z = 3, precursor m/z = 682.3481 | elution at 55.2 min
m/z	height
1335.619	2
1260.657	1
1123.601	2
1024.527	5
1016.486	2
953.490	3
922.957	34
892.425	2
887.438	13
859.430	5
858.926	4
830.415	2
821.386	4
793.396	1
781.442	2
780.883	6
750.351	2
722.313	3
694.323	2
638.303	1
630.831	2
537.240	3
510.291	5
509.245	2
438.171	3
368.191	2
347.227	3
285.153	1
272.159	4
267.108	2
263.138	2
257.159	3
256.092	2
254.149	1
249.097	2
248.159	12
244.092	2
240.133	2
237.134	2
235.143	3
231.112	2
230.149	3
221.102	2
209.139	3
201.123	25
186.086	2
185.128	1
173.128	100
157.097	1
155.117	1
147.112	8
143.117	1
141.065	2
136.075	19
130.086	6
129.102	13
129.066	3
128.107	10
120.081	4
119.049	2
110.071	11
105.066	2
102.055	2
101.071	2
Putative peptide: SIAGGVGNEHVAGDTGIYVTK (0.99)
Mods: none
Molecular formula: C88H141N25O31
Calculated mass: 2044.0225 Da
Intensity explained: 85%
Backbone bonds with an ion: 14 of 20
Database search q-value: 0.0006
From protein: BMA-DLG-1 (Bma-dlg-1, A0A0I9N4K6)
Observed mass: 2044.022 Da
Stretches of unproven order: S1-I2, G7-E9, G13-D14, T15-I17
Labelled peaks: 101.07 internal AG-CO, 102.06 imm(E), 110.07 imm(H), 129.07 internal AG, 129.10 y1-H2O, 130.09 y1-NH3, 136.08 imm(Y), 147.11 y1, 157.10 internal GV, 173.13 a2, 185.13 internal IA, 186.09 internal AGG, 201.12 b2, 209.14 internal HV-CO, 230.15 y2-H2O, 235.14 internal YV-CO, 237.13 internal HV, 244.09 internal NE, 248.16 y2, 249.10 internal EH-H2O, 254.15 b3-H2O, 263.14 internal YV, 267.11 internal EH, 272.16 b3, 285.15 internal AGGV, 347.23 y3, 368.19 b5-H2O, 438.17 internal GNEH, 510.29 y4, 630.83 y12^2, 780.88 y15^2, 781.44 y7, 830.42 y16^2, 858.93 y17^2, 859.43 y17^2 isotope, 887.44 y18^2, 922.96 y19^2, 953.49 y9, 1024.53 y10, 1123.60 y11, 1260.66 y12

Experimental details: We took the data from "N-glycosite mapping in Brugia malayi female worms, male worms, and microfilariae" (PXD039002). Sampled organism(s): Brugia malayi. Sample details: material: microfilariae; time: microfilariae; treatment: PNGase F deglycosylation in 18O water; extract: total tryptic peptides (no enrichment). Proteins were cut into peptides with trypsin. Spectra from Q Exactive, fragmentation method HCD.